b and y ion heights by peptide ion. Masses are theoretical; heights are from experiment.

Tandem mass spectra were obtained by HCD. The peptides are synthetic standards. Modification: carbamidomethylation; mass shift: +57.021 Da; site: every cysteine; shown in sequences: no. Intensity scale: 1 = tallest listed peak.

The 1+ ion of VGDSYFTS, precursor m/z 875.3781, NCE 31
157.10 0.180 "b2"
207.10 0.410 "y2"
272.12 1.000 "b3"
354.17 0.300 "y3"
359.16 0.710 "b4"
517.23 0.120 "y4"
522.22 0.740 "b5"
669.29 0.290 "b6"
770.34 0.120 "b7"

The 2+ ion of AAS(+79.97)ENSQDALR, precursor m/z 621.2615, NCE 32
143.08 0.150 "b2"
175.12 0.270 "y1"
288.20 0.130 "y2"
310.08 0.080 "b3"
345.18 0.020 "y6++"
359.24 0.330 "y3"
402.20 0.030 "y7++"
474.27 0.360 "y4"
553.17 0.010 "b5"
602.33 0.360 "y5"
689.36 1.000 "y6"
803.40 0.870 "y7"
932.44 0.210 "y8"
1099.44 0.050 "y9"

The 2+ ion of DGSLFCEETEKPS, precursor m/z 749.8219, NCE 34
106.05 0.040 "y1"
173.06 0.200 "b2"
203.10 1.000 "y2"
260.09 0.770 "b3"
331.20 0.380 "y3"
373.17 0.140 "b4"
460.24 0.070 "y4"
490.21 0.030 "y8++"
520.24 0.040 "b5"
561.29 0.130 "y5"
690.33 0.100 "y6"
819.37 0.100 "y7"
979.40 0.210 "y8"
1126.47 0.170 "y9"

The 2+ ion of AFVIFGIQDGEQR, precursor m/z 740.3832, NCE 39
175.12 0.140 "y1"
219.11 1.000 "b2"
303.18 0.230 "y2"
318.18 0.530 "b3"
423.21 0.020 "y7++"
431.27 0.030 "b4"
432.22 0.020 "y3"
489.24 0.570 "y4"
604.27 0.140 "y5"
732.33 0.150 "y6"
845.41 0.060 "y7"
902.43 0.370 "y8"
1049.50 0.390 "y9"
1162.59 0.140 "y10"
1261.65 0.030 "y11"

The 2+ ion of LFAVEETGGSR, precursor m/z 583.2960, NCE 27
261.16 0.620 "b2"
319.17 0.030 "y3"
332.20 0.500 "b3"
368.17 0.010 "y7++"
376.19 0.110 "y4"
417.70 0.030 "y8++"
431.27 0.060 "b4"
453.22 0.030 "y9++"
477.24 0.150 "y5"
526.75 0.060 "y10++"
560.31 0.020 "b5"
606.28 0.260 "y6"
735.33 0.770 "y7"
834.40 0.470 "y8"
905.43 1.000 "y9"
1052.50 0.090 "y10"

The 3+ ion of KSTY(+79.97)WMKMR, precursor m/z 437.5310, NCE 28
159.09 0.190 "b3++"
175.12 0.230 "y1"
217.63 0.050 "y3++"
283.15 0.040 "y4++"
306.16 0.410 "y2"
376.19 0.050 "y5++"
434.25 0.710 "y3"
497.71 0.300 "y6++"
548.23 0.410 "y7++"
560.21 0.070 "b4"
565.29 0.430 "y4"
591.75 1.000 "y8++"
746.29 0.090 "b5"
751.37 0.440 "y5"
877.33 0.010 "b6"
994.40 0.240 "y6"

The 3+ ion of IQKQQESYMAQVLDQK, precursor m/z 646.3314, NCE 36
147.11 0.280 "y1"
242.15 0.398 "b2"
275.17 1.000 "y2"
370.24 0.032 "b3"
378.21 0.032 "b6++"
390.20 0.796 "y3"
421.72 0.043 "b7++"
498.30 0.194 "b4"
503.28 0.946 "y4"
602.35 0.699 "y5"
626.36 0.065 "b5"
730.41 0.355 "y6"
801.45 0.979 "y7"
842.44 0.172 "b7"
848.42 0.054 "y14++"
932.49 0.473 "y8"
1005.50 0.140 "b8"
1095.55 0.129 "y9"
1182.58 0.054 "y10"

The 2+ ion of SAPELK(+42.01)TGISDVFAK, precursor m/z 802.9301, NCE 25
147.11 0.020 "y1"
218.15 0.020 "y2"
365.22 0.040 "y3"
385.17 0.030 "b4"
464.29 0.020 "y4"
470.26 0.010 "b9++"
498.26 0.030 "b5"
579.31 0.010 "y5"
610.85 0.020 "y11++"
666.35 0.050 "y6"
668.36 0.050 "b6"
723.90 1.000 "y13++"
759.41 0.020 "y14++"
769.41 0.030 "b7"
779.43 0.020 "y7"
836.45 0.100 "y8"
937.50 0.160 "y9"
939.51 0.020 "b9"
1107.60 0.080 "y10"
1220.69 0.040 "y11"
1446.78 0.010 "y13"

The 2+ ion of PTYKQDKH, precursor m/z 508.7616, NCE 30
156.08 1.000 "y1"
199.11 0.210 "b2"
284.17 0.180 "y2"
362.17 0.070 "b3"
409.71 0.100 "y6++"
460.24 0.140 "y7++"
490.27 0.110 "b4"
618.32 0.110 "b5"
655.35 0.140 "y5"
733.35 0.290 "b6"
818.42 0.340 "y6"
861.45 0.320 "b7"
919.46 0.150 "y7"

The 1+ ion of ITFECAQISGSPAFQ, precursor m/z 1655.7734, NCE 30
147.08 0.070 "y1"
294.14 0.260 "y2"
462.23 1.000 "y4"
491.25 0.180 "b4"
651.28 0.180 "b5"
722.32 0.240 "b6"
806.40 0.120 "y8"
850.38 0.850 "b7"
963.46 0.310 "b8"
1194.55 0.150 "b11"

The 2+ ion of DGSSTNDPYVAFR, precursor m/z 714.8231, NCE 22
173.06 0.050 "b2"
175.12 0.160 "y1"
260.09 0.180 "b3"
322.19 0.280 "y2"
347.12 0.070 "b4"
393.22 0.720 "y3"
448.17 0.070 "b5"
491.24 0.010 "y8++"
492.29 0.140 "y4"
541.77 0.040 "y9++"
562.21 0.080 "b6"
585.28 0.150 "y10++"
628.80 0.090 "y11++"
655.36 0.050 "y5"
657.31 0.020 "y12++"
677.24 0.310 "b7"
752.41 1.000 "y6"
867.44 0.370 "y7"
937.35 0.040 "b9"
981.48 0.420 "y8"
1036.42 0.160 "b10"
1082.53 0.240 "y9"
1107.46 0.070 "b11"
1169.56 0.120 "y10"
1254.53 0.030 "b12"

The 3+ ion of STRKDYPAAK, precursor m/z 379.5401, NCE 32
147.11 0.490 "y1"
189.09 0.040 "b2"
193.62 0.310 "y4++"
218.15 0.570 "y2"
289.19 0.420 "y3"
294.66 0.430 "b5++"
345.19 0.110 "b3"
376.19 0.190 "b6++"
386.24 0.750 "y4"
424.72 0.070 "b7++"
460.24 0.050 "b8++"
473.28 0.140 "b4"
474.77 0.030 "y8++"
525.29 0.080 "y9++"
549.30 0.060 "y5"
588.31 1.000 "b5"
664.33 0.090 "y6"
751.37 0.240 "b6"
919.46 0.020 "b8"

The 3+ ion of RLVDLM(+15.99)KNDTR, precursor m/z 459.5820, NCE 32
175.12 0.070 "y1"
270.19 0.030 "b2"
276.17 1.000 "y2"
317.17 0.080 "y5++"
369.26 0.050 "b3"
390.69 0.040 "y6++"
391.19 0.110 "y3"
447.23 0.070 "y7++"
484.29 0.890 "b4"
493.78 0.020 "b8++"
505.24 0.440 "y4"
551.29 0.100 "b9++"
597.37 0.420 "b5"
633.33 0.310 "y5"
744.41 0.080 "b6"
780.37 0.020 "y6"